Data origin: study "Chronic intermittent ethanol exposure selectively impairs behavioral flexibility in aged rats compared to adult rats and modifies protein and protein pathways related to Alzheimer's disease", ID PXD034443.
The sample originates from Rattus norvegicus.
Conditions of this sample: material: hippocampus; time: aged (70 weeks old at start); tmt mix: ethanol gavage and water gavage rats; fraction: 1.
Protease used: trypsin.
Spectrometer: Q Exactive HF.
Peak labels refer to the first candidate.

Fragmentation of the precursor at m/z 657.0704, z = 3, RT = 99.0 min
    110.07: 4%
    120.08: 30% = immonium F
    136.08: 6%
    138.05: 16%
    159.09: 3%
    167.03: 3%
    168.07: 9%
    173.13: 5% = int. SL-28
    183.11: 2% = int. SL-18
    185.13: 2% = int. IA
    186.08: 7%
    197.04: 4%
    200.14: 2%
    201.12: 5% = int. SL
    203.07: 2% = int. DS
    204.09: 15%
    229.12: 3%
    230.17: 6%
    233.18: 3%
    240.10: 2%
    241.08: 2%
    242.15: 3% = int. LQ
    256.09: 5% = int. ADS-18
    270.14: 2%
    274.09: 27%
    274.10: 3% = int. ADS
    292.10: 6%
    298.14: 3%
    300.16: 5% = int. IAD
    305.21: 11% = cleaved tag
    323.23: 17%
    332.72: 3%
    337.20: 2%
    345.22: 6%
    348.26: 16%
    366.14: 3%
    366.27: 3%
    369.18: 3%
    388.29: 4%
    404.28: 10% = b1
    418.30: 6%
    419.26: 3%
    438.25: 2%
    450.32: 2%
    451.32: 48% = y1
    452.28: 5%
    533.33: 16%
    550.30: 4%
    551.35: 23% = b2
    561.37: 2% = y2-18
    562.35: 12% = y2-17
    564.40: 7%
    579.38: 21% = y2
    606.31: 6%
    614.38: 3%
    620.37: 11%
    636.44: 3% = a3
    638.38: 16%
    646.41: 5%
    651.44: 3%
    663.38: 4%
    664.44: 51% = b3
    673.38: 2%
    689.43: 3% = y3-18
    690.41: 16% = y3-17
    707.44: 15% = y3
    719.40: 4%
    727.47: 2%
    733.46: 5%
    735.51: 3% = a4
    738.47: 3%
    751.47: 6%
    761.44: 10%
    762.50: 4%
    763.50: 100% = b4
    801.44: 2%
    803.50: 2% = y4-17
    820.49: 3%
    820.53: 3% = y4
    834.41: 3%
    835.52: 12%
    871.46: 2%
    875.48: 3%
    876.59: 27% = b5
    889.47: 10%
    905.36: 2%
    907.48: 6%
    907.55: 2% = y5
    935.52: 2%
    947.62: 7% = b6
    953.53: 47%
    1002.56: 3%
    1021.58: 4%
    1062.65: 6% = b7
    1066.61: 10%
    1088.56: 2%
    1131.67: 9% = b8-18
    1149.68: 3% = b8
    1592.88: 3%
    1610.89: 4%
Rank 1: (tmtpro)-VFLVIADSLQQK(tmtpro) (prob. 99%)
PTMs: a TMTpro tag on the N-terminus and a TMTpro tag on K12
Calculated mass: 1968.1905 Da
Error: -0.6 ppm
Bonds covered: 11 of 11
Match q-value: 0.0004
Precursor neutral mass: 1968.189 Da